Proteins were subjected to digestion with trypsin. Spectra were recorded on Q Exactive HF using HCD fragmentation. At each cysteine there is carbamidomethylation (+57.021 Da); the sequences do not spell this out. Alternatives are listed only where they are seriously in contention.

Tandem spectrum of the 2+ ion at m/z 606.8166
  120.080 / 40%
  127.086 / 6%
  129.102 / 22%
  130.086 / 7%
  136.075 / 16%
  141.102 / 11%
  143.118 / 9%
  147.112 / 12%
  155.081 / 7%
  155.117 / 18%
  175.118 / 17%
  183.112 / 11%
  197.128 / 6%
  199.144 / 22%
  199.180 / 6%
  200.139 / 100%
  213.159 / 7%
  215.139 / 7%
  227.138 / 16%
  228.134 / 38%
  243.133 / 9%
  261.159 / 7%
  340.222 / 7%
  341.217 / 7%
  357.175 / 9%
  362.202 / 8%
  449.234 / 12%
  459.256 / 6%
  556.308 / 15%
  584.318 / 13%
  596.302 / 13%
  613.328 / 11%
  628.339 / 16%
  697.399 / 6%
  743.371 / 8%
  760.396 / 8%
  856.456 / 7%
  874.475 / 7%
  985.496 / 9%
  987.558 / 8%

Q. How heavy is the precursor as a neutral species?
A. Mass (neutral) 1211.619 Da, computed as (m/z − 1.00728) × 2.

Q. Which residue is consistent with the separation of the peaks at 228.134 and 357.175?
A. That is a gap of 129.041, so it matches glutamate (E) (residue mass 129.043).

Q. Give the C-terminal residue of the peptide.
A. The residue is lysine (K).

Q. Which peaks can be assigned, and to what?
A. [(120.080, "immonium F"), (129.102, "y1-H2O"), (130.086, "y1-NH3"), (147.112, "y1"), (200.139, "a2"), (215.139, "int(IE-CO)"), (228.134, "b2"), (243.133, "int(IE)"), (261.159, "int(LF)"), (357.175, "b3"), (362.202, "y4"), (449.234, "y5"), (596.302, "y6"), (743.371, "y7"), (856.456, "y8"), (985.496, "y9")]

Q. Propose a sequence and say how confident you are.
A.
1. NIELFFSGSAK [0.99]

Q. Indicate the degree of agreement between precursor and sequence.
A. The calculated m/z equals 606.8166; accordingly, the error equals 0.0 ppm.